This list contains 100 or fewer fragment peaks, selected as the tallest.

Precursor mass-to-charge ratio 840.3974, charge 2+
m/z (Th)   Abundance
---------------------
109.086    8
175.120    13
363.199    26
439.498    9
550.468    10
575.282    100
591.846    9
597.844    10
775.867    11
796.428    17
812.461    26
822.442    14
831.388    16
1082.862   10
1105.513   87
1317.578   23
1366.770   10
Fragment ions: {"y1": 175.120, "y3": 363.199, "y5": 575.282, "b9": 1105.513, "prec-H2O^2": 831.388}
Possible peptides:
1. YLGANWREDPDTSR (confidence 0.60)
2. none of these (confidence 0.40)

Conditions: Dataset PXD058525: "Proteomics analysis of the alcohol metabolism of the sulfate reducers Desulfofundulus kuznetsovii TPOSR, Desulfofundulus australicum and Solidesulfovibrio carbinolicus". The proteins had been digested by trypsin. The peptide ions were fragmented by HCD; the mass spectrometer was Orbitrap Exploris 480.